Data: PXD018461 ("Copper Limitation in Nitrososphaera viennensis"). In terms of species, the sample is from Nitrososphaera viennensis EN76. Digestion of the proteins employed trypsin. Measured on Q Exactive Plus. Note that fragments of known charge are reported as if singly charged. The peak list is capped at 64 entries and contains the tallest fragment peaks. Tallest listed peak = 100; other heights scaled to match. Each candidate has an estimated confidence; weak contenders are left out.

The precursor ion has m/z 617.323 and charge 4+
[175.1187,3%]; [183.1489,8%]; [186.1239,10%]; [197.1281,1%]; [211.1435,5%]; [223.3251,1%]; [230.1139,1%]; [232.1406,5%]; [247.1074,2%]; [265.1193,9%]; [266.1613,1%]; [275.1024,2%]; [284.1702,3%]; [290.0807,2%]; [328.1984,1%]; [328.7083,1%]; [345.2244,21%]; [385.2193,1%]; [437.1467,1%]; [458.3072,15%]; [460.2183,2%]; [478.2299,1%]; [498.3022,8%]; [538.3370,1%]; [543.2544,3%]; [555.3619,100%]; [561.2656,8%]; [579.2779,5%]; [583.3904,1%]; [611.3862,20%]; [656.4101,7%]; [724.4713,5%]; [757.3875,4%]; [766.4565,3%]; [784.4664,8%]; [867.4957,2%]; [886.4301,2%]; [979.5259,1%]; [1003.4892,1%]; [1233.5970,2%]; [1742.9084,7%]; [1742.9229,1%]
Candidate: EYGKTPVEKFC(+57.02)ELTGATPILGR
Match confidence: probable
Chemical formula: C110H176N28O34S
Theoretical neutral mass: 2465.2624 Da
Matched intensity: 79%
Bond coverage: 9 of 21
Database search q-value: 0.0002
Species: Nitrososphaera viennensis
Neutral mass: 2465.263 Da
Residues the ladder does not order: E1-K4, P6-T14, G15-A16
Peaks accounted for: 175.1187 [y1], 183.1489 [internal-PI-CO], 186.1239 [internal-GK], 197.1281 [internal-PV], 211.1435 [internal-PI], 230.1139 [internal-TGA], 232.1406 [y2], 265.1193 [a2], 275.1024 [b2-H2O], 290.0807 [internal-C(+57.02)E], 328.1984 [y3-NH3], 328.7083 [y6^2+], 345.2244 [y3], 437.1467 [internal-FC(+57.02)E], 458.3072 [y4], 460.2183 [b4-H2O], 478.2299 [b4], 538.3370 [y5-NH3], 555.3619 [y5], 561.2656 [b5-H2O], 579.2779 [b5], 656.4101 [y6], 757.3875 [b7-H2O], 766.4565 [y8-H2O], 784.4664 [y8], 886.4301 [b8-H2O]